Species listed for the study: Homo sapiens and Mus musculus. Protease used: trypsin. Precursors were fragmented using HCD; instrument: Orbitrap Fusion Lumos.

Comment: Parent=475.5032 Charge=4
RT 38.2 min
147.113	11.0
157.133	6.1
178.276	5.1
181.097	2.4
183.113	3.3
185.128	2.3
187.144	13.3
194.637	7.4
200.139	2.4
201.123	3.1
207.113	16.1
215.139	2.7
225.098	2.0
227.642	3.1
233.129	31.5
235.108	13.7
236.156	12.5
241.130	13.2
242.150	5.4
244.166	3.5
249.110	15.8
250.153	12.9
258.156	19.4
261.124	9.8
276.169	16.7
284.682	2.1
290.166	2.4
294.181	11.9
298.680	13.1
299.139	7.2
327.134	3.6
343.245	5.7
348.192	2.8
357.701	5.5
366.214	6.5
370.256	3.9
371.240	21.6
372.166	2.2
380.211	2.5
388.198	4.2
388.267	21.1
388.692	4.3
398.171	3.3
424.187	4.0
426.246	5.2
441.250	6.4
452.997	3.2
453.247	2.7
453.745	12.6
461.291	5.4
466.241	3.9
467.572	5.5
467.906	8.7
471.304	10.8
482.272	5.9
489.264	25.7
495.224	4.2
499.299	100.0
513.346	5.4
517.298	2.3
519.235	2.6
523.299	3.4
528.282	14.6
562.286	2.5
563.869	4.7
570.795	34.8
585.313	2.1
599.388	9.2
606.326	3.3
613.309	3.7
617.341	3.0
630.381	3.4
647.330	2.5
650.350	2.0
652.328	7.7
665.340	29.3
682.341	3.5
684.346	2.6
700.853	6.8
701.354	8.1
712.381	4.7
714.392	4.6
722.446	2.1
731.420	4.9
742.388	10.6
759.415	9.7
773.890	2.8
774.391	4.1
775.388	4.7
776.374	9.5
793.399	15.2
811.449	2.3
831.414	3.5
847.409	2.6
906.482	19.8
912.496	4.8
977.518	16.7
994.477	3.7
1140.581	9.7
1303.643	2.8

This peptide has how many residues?
The peptide is 15 residues long.

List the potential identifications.
TRIQPYYALQHSFFK
Assignment confidence: high, 99%

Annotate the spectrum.
y1 at 147.113 | int. AL-CO at 157.133 | int. AL at 185.128 | int. YA-CO at 207.113 | int. HS at 225.098 | int. PY-CO at 233.129 | int. YA at 235.108 | b2-NH3 at 241.130 | int. IQ at 242.150 | b4²⁺ at 250.153 | b2 at 258.156 | int. PY at 261.124 | y2-H2O at 276.169 | b5-NH3²⁺ at 290.166 | y2 at 294.181 | b5²⁺ at 298.680 | int. YY-CO at 299.139 | int. YY at 327.134 | a3 at 343.245 | int. YAL at 348.192 | b3 at 371.240 | int. HSF at 372.166 | b6²⁺ at 380.211 | y6-H2O²⁺ at 388.198 | y6-NH3²⁺ at 388.692 | int. YYA at 398.171 | int. PYY at 424.187 | y3 at 441.250 | y7²⁺ at 453.745 | int. LQHS at 466.241 | y11³⁺ at 467.572 | y11³⁺ 13C at 467.906 | a4 at 471.304 | b4-NH3 at 482.272 | y8²⁺ at 489.264 | int. PYYA at 495.224 | b4 at 499.299 | int. HSFF at 519.235 | y4 at 528.282 | y9-NH3²⁺ at 562.286 | y9²⁺ at 570.795 | y5-H2O at 647.330 | y10²⁺ at 652.328 | y5 at 665.340 | y11²⁺ at 700.853 | y11²⁺ 13C at 701.354 | a6 at 731.420 | b6-NH3 at 742.388 | b6 at 759.415 | y6-H2O at 775.388 | y6-NH3 at 776.374 | y6 at 793.399 | y7 at 906.482 | y8 at 977.518 | y9 at 1140.581 | y10 at 1303.643